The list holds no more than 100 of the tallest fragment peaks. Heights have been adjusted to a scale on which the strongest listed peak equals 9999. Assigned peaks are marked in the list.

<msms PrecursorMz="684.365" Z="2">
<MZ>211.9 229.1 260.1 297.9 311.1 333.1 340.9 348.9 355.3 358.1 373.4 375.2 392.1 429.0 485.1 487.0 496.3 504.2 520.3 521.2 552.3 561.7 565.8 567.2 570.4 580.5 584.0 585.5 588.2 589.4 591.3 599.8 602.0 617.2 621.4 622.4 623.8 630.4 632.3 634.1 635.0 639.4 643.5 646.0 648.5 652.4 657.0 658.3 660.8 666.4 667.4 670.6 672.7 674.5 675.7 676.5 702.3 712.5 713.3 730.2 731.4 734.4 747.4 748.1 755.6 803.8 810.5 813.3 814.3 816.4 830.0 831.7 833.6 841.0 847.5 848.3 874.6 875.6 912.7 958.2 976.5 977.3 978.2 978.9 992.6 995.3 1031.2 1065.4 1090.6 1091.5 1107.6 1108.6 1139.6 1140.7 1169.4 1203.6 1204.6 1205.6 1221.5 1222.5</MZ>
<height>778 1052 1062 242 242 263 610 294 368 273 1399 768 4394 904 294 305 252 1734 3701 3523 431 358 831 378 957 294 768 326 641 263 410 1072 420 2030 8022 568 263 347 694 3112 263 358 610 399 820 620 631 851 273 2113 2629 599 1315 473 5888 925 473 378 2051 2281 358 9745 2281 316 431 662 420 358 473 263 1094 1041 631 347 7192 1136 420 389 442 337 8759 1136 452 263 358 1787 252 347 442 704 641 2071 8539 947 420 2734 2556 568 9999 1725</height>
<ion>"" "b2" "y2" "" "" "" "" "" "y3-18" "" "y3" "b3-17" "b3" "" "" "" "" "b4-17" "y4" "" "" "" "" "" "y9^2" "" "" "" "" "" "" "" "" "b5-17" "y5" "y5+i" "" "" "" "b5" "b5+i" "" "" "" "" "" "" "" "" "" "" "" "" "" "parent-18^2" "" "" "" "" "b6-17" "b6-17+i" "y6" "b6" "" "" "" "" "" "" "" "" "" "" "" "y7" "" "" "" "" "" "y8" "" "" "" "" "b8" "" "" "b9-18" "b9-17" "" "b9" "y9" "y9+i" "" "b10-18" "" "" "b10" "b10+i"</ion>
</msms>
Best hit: NNYEILTM(ox)LLK (prob. 99%)
PTMs: oxidation on M8; Calculated monoisotopic mass: 1366.7166 Da; Explained intensity: 67%; Bond coverage: 9 of 10; Neutral mass: 1366.715 Da; Order taken from the database: none

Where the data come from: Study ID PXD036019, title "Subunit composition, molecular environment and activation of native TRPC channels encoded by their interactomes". Species listed for the study: Mus musculus and Rattus norvegicus. Recorded for this sample: material: brain plasma membrane-enriched fraction; genotype: wild type; extract: solubilised in ComplexioLyte CL-47. The sample was digested using trypsin. Fragment m/z values are accurate only to about 0.5.